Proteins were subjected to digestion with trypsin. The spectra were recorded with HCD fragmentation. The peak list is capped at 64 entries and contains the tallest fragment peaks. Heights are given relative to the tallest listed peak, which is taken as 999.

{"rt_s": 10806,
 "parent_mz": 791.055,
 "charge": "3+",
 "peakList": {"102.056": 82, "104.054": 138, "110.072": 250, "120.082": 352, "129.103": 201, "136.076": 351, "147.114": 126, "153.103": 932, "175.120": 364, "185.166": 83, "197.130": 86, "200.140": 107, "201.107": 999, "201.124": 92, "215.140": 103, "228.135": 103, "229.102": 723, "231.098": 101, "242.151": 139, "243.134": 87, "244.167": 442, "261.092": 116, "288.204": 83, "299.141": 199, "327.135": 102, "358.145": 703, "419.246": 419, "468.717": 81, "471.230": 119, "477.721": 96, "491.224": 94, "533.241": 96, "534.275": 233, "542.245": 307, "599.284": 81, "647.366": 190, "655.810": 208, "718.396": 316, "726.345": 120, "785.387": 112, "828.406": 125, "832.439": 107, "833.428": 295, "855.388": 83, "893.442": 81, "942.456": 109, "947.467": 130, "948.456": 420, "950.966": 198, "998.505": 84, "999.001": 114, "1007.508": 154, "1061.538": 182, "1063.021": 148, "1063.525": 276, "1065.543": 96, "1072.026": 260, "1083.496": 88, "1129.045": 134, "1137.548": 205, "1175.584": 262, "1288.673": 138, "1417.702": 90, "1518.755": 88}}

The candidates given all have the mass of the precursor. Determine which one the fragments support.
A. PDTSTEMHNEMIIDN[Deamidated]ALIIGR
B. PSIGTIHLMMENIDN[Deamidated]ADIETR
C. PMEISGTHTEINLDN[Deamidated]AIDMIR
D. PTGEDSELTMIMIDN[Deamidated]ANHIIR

Candidate C: PMEISGTHTEINLDN[Deamidated]AIDMIR. Totals of matched b and y ions: 2 for A, 2 for B, 25 for C and 3 for D.

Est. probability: 99%
Ion assignments: 175.120 = y1; 288.204 = y2; 419.246 = y3; 534.275 = y4; 647.366 = y5; 718.396 = y6; 833.428 = y7; 948.456 = y8; 1061.538 = y9; 1175.584 = y10; 1288.673 = y11; 1417.702 = y12; 1518.755 = y13; 828.406 = y14++; 950.966 = y17++; 1007.508 = y18++; 1072.026 = y19++; 1137.548 = y20++; 229.102 = b2; 358.145 = b3; 471.230 = b4; 477.721 = b9++; 1083.496 = b10; 542.245 = b10++; 655.810 = b12++; 942.456 = y17-NH3++; 998.505 = y18-H2O++; 999.001 = y18-NH3++; 1063.021 = y19-H2O++; 1063.525 = y19-NH3++; 1129.045 = y20-NH3++; 468.717 = b9-H2O++; 533.241 = b10-H2O++; 201.107 = a2; 785.387 = p-NH3+++; 200.140 = int IN-CO; 201.124 = int IS; 215.140 = int EI-CO; 228.135 = int IN; 231.098 = int TE; 243.134 = int EI; 261.092 = int ME; 102.056 = immonium E; 104.054 = immonium M; 110.072 = immonium H